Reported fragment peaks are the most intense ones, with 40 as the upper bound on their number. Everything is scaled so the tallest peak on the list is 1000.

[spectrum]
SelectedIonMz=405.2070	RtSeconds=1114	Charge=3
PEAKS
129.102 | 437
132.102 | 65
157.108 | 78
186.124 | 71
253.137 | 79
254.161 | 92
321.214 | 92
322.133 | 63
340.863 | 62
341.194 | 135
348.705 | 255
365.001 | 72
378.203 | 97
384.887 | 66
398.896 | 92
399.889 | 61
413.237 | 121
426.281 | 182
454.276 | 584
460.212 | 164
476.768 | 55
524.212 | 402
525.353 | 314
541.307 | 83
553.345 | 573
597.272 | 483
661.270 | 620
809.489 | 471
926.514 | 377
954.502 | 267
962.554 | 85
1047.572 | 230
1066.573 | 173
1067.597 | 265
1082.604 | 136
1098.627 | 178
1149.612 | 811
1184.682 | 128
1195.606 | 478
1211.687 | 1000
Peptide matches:
- RPSLVHSRDM[Oxidation] 0.99
PTMs: oxidation on M10
Formula: C49H84N18O16S
Calculated monoisotopic mass: 1212.6033 Da
Precursor mass error: -3.4 ppm
Share of listed intensity explained: 36%
Bond coverage: 5 of 9
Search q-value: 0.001
Protein: Periodic tryptophan protein 1 homolog (PWP1, Q13610)
Residues: 419-428
Species: Homo sapiens
Observed mass: 1212.599 Da
Assigned peaks: b2 (254.161); y5-H2O^2 (322.133); b3 (341.194); a4 (426.281); b4 (454.276); y4-CH4SO (460.212); y4 (524.212); a5 (525.353); b5 (553.345); y5-CH4SO (597.272); y5 (661.270)

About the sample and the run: The origin of the sample is Homo sapiens. Sample conditions: strain: C1R.B*07:02; material: B-lymphoblastoid cells; genotype: transfected with HLA-B*07:02; treatment: uninfected; extract: HLA class I peptides immunopurified with W6/32 antibody; fraction: pool 1. No enzymatic digestion preceded the measurement of these peptides. MS/MS acquired on Q Exactive.